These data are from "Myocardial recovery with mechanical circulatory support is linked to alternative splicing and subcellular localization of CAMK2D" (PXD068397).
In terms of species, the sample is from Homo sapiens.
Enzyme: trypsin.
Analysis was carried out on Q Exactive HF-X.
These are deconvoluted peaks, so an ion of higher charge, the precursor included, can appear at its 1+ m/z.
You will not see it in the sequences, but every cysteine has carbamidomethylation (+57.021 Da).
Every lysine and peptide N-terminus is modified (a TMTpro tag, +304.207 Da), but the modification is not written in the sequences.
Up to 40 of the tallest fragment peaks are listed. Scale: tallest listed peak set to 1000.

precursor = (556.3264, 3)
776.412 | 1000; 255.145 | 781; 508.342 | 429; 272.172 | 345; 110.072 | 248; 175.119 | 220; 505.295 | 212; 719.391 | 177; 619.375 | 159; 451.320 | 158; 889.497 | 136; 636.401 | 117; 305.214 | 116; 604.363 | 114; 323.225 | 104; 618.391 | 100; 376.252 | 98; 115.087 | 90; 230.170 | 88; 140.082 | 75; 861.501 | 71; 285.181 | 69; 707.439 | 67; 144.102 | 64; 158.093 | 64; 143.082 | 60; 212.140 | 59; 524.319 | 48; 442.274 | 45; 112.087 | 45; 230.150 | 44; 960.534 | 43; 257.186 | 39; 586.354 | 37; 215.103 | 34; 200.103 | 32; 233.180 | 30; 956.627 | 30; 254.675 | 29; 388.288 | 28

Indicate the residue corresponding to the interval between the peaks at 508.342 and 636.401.
Here the gap is 128.059, a match for glutamine (Q) with its residue mass of 128.059.

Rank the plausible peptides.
{"AEVN[Deamidated]GLAAQGK": "confident"}

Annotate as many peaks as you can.
115.087 internal-AA-CO | 143.082 internal-AA | 200.103 internal-AQ | 215.103 internal-VN[Deamidated] | 254.675 y2++ | 305.214 whole tag | 376.252 b1+ | 451.320 y1+ | 505.295 b2+ | 508.342 y2+ | 586.354 b3-H2O+ | 604.363 b3+ | 618.391 y3-H2O+ | 619.375 y3-NH3+ | 636.401 y3+ | 707.439 y4+ | 719.391 b4+ | 776.412 b5+ | 861.501 a6+ | 889.497 b6+ | 960.534 b7+

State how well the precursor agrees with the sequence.
Using the theoretical m/z of 556.3255, one obtains an error of +1.6 ppm.